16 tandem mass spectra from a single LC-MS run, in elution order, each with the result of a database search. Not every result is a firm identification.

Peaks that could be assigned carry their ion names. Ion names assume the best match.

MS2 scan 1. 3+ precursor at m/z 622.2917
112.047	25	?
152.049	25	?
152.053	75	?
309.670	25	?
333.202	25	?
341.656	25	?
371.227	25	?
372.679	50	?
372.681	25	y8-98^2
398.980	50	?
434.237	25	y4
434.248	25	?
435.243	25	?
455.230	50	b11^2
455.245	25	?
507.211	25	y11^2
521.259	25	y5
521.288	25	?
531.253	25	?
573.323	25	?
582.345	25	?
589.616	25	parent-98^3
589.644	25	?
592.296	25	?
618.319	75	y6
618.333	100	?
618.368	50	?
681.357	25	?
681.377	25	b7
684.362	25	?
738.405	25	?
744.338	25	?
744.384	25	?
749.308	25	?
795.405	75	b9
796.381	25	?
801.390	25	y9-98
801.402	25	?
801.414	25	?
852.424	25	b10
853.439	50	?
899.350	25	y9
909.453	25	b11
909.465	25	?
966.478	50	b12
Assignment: LERPGGAGGGGGGGS[Phospho]PSTTGR
Probability correct: 90%
Runners-up: none close
From protein: Spermatogenesis-associated protein 17 (CHLRE_11g482300v5, A0A2K3D8V0) | Residues whose order the peaks leave open: L1-A7, G13-S15, T18-R21

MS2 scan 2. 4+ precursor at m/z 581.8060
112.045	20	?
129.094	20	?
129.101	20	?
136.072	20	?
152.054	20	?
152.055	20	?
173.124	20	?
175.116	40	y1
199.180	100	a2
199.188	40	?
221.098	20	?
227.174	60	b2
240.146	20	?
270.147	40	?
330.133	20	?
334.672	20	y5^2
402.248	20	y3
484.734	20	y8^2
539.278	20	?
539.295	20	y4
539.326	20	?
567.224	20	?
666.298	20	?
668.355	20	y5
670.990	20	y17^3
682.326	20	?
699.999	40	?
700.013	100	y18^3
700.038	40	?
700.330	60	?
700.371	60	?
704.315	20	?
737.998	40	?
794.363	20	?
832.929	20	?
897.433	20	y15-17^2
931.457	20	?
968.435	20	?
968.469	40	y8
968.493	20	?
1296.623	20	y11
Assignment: IISSIEQKEEAKGNEEHVQR
Probability correct: 90%
Runners-up: none close
From protein: 14-3-3-like protein (P52908) | Residues whose order the peaks leave open: S4-E9, E10-K12, G13-E15, V18-Q19

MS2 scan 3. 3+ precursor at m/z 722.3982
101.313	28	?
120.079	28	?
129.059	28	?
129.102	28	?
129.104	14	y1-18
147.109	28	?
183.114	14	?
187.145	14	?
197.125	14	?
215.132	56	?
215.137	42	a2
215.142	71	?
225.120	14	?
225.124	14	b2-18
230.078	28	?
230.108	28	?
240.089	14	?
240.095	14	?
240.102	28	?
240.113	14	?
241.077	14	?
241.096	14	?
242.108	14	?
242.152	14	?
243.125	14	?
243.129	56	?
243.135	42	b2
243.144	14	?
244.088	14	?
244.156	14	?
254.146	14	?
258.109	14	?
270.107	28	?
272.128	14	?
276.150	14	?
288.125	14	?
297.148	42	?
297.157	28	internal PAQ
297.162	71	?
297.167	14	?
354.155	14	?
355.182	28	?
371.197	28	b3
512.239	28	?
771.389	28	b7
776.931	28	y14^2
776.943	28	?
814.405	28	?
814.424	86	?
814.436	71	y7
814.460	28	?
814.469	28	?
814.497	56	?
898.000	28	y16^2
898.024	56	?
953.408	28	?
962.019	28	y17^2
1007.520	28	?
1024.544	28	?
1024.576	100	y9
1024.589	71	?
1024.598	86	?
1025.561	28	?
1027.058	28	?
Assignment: IEQELGTEIKPIPAQIEEK
Probability correct: 90%
Runners-up: none close
From protein: RNA helicase (CHLRE_04g223850v5, A8IT25) | Residues whose order the peaks leave open: I1-E2, E4-L5, G6-T7, E8-K10, P11-I12, P13-K19

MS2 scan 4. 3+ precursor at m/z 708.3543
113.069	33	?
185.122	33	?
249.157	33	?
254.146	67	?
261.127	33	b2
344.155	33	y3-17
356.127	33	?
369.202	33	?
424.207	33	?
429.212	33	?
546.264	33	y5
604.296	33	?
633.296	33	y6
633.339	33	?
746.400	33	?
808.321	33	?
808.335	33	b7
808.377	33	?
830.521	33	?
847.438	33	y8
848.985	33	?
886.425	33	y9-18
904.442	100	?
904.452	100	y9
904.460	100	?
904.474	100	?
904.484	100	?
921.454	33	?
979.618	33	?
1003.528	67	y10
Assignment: M[Oxidation]ISTTEEIAQVGTISANGER
Probability correct: 90%
Runners-up: none close
From protein: Mitochondrial chaperonin 60 (cpn60C, I2FKQ9) | Residues whose order the peaks leave open: M1-I2, S3-E7, I8-Q10, T13-I14, A16-R20

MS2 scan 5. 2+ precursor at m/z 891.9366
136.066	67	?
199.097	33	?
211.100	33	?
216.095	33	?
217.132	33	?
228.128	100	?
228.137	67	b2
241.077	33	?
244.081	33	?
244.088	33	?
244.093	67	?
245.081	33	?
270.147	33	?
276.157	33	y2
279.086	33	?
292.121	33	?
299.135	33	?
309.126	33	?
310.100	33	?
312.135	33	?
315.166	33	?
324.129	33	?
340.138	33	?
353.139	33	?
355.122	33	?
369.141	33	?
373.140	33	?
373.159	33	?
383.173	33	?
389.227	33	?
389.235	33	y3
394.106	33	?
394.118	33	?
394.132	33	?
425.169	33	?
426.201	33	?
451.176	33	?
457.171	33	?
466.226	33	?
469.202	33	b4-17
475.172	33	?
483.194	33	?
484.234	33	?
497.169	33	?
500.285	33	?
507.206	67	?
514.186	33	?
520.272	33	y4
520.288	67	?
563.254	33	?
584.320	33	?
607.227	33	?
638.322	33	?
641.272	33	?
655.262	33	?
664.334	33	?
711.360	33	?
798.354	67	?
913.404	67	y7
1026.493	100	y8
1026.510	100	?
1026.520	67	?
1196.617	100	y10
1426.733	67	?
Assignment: LNEETGLIDYDMLEK
Probability correct: 90%
Runners-up: none close
From protein: Serine hydroxymethyltransferase (shmt, Q8W4V3) | Residues whose order the peaks leave open: L1-N2, E3-T5, G6-L7, D9-D11, E14-K15

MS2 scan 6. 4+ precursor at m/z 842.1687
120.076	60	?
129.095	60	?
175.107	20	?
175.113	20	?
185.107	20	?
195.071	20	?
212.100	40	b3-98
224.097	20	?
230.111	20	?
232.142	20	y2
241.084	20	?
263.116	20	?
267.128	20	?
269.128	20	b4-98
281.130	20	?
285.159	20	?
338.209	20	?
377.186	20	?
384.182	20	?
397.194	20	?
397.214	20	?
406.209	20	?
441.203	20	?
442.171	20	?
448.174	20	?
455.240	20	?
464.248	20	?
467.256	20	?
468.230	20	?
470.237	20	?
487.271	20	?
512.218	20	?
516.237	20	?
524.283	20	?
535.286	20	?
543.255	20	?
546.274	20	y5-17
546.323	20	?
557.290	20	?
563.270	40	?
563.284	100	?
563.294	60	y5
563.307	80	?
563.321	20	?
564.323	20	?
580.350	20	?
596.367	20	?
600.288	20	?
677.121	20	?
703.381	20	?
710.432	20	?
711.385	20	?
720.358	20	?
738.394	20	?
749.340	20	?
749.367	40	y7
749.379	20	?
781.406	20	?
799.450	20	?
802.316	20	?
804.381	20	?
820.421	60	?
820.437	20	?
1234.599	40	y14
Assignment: AS[Phospho]AGGAAAAAVAAALATEGGASSPVAGAASGAAGEPAYGR
Probability correct: 60%
Runners-up: none close

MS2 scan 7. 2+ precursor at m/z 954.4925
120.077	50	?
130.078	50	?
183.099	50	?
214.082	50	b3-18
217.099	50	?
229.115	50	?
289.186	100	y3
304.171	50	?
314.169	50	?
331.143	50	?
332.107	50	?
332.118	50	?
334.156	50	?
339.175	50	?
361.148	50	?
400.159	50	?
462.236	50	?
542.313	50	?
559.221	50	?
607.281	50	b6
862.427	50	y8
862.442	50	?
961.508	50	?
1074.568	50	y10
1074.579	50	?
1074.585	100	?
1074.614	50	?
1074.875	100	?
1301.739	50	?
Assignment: SGSIFDNILVTDDLEAAK
Probability correct: 60%
Runners-up: none close

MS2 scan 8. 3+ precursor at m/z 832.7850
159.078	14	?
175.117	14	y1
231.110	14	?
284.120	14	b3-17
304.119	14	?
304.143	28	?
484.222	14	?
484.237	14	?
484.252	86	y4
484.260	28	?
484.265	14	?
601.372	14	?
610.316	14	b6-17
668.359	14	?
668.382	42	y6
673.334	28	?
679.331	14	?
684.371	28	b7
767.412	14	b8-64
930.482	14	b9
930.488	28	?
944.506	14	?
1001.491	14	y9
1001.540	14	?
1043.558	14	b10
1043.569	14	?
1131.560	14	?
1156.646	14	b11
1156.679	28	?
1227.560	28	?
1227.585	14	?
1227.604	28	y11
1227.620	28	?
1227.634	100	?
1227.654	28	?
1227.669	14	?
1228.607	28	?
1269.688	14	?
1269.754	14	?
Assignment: KGDLNVGM[Oxidation]VLILPEGFELAPPDR
Probability correct: 90%
Runners-up: none close
From protein: Cytochrome f (petA, P23577) | Residues whose order the peaks leave open: K1-G7, M8-V9, P13-E14, G15-E17, L18-A19, P20-D22

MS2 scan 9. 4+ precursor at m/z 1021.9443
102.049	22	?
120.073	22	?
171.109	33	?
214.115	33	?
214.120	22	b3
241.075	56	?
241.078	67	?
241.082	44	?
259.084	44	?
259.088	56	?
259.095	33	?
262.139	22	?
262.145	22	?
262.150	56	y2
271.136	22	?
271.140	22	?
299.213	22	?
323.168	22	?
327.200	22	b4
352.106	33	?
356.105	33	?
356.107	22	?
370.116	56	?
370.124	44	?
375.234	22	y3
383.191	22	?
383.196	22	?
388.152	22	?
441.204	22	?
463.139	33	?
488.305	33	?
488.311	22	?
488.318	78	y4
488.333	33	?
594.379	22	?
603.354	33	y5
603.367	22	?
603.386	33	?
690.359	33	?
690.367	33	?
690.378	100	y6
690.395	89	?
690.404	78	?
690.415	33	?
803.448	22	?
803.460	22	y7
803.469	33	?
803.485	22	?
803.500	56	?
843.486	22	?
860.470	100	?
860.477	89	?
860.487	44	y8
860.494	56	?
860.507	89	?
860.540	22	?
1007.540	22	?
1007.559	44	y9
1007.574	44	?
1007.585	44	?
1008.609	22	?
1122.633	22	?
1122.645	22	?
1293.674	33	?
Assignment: AAALGPLDDNM[Oxidation]EEDDEEEEEEEEDAGNDFGLSDLLSR
Probability correct: 90%
Runners-up: none close
From protein: Uncharacterized protein (CHLRE_11g479250v5, A0A2K3D8J9) | Residues whose order the peaks leave open: G5-D28, S36-R37

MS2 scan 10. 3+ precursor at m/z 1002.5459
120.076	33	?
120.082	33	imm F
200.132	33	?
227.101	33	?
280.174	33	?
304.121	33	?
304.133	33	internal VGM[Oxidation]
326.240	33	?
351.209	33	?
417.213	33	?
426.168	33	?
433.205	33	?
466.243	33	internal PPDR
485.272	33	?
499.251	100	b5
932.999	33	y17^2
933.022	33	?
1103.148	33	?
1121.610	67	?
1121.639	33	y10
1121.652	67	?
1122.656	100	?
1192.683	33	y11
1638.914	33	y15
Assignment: GDLNVGM[Oxidation]VLILPEGFELAPPDRVPAEIK
Probability correct: 60%
Runners-up: none close

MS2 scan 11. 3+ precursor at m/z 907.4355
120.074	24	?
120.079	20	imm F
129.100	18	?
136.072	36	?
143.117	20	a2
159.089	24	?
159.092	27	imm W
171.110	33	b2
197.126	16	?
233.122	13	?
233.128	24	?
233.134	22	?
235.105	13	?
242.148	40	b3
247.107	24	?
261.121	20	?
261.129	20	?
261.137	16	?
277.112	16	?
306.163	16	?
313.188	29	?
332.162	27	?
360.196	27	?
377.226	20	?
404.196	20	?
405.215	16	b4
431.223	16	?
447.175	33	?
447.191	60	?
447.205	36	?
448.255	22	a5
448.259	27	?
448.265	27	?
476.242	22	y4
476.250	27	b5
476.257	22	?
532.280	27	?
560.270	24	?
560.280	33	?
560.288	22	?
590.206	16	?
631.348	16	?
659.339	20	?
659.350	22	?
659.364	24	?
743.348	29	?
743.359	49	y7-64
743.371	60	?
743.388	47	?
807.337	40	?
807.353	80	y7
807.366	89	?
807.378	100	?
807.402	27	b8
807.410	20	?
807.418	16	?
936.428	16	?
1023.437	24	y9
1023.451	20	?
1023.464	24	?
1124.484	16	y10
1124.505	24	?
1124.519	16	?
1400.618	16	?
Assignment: GLAYAPYADLVWFETSEPSM[Oxidation]EEAK
Probability correct: 90%
Runners-up: none close
Residues whose order the peaks leave open: G1-L2, P6-A8, D9-E14, S16-E17, P18-M20, E21-K24

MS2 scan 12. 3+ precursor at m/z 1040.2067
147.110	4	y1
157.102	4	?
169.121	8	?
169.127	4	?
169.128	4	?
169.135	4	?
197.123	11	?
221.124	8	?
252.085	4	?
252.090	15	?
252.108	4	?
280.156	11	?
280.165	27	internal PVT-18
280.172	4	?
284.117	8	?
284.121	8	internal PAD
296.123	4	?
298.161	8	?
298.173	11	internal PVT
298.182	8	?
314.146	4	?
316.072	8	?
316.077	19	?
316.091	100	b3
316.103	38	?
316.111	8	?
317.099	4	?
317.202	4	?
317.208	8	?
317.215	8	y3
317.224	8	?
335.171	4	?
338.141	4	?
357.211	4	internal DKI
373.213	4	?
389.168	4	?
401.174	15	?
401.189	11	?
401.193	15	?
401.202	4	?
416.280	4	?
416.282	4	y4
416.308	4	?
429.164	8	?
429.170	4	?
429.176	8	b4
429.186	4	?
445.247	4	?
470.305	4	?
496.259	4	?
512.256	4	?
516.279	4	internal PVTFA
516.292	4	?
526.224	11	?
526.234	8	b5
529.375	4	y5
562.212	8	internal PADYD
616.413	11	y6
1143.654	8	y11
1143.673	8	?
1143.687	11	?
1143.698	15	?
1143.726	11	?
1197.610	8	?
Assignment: [Gln->pyro-Glu]-QGM[Oxidation]LPVTFANPADYDKIDPTDTISIVGLK
Probability correct: 90%
Runners-up: none close
From protein: Aconitate hydratase, mitochondrial (CHLRE_01g042750v5, A0A2K3E7I5) | Residues whose order the peaks leave open: Q1-M3, V6-D18, P19-I23, G27-L28

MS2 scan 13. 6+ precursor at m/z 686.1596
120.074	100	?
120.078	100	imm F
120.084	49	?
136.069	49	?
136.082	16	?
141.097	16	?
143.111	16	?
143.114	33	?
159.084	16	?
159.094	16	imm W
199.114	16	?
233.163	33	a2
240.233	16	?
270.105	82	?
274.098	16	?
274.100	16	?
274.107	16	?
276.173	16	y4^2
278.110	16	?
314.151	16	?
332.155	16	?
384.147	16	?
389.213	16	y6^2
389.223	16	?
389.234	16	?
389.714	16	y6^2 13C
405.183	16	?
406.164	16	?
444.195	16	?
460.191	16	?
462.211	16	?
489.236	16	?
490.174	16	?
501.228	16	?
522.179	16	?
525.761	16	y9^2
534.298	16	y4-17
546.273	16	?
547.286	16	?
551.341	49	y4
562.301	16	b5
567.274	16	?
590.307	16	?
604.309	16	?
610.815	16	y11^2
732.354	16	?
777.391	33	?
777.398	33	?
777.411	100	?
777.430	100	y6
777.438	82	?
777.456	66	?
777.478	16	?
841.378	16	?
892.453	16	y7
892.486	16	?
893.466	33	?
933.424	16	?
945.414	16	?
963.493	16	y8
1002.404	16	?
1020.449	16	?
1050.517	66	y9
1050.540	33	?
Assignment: FLGPFSEGDTPAYLTGEFPGDYGWDTAGLSADPETFKR
Probability correct: 60%
Runners-up: none close

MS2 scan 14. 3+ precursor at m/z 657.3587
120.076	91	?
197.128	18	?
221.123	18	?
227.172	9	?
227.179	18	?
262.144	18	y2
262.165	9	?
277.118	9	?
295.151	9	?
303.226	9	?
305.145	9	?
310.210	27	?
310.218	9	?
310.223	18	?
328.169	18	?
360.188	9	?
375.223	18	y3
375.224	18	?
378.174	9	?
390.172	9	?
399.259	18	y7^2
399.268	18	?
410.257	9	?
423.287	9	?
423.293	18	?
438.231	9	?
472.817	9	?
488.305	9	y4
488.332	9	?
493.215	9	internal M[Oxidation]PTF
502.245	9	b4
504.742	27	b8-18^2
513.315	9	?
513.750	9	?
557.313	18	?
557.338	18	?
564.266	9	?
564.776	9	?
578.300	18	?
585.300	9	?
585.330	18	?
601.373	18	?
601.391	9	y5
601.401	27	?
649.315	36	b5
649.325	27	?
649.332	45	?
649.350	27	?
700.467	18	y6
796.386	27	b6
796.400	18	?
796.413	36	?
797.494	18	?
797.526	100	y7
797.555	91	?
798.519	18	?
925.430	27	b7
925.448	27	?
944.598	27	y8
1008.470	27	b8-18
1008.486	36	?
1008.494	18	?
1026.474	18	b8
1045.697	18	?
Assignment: RM[Oxidation]PTFFETFPVLLLDK
Probability correct: 99%
Runners-up: none close
From protein: Photosystem II CP47 reaction center protein (psbB, P37255) | Residues whose order the peaks leave open: R1-T4, D15-K16

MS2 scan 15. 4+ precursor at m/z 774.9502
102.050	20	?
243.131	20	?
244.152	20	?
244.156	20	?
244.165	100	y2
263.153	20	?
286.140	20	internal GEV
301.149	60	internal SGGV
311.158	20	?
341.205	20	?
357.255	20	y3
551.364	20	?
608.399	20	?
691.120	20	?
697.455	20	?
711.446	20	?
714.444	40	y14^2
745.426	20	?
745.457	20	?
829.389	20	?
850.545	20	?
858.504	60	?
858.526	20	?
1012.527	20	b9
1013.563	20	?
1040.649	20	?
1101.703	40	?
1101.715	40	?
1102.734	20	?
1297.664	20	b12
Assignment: NDEELGKLLGEVTIASGGVLPNIHAVLLPK
Probability correct: 60%
Runners-up: none close

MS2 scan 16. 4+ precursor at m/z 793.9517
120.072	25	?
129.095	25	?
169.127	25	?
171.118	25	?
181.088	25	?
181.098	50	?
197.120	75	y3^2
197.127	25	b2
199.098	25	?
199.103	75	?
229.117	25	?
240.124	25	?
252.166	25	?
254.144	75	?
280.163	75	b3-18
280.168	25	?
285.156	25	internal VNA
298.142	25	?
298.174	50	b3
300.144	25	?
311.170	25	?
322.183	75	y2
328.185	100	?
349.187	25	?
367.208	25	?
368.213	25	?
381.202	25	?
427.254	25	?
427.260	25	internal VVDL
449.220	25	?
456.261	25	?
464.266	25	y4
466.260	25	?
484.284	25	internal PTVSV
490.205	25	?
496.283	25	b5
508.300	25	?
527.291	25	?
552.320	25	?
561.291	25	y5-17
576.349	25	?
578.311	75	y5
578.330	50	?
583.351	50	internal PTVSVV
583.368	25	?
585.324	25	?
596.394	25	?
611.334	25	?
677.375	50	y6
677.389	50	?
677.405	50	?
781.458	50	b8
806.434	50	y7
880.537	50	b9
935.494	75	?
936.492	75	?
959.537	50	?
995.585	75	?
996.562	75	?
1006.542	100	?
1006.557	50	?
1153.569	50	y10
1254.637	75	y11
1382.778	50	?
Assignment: VPTPTVSVVDLVVQVEKKTFAEEVNAAFR
Probability correct: 90%
Runners-up: none close
From protein: Glyceraldehyde-3-phosphate dehydrogenase A, chloroplastic (GAPA, P50362) | Residues whose order the peaks leave open: V1-P2, P4-T5, V6-V8, D10-K18, F20-E22, F28-R29

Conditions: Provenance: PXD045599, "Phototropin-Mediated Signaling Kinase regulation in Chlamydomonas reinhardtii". The sample was sourced from Chlamydomonas reinhardtii. Peptides were generated by digestion with trypsin. The measurements were made on TripleTOF 5600.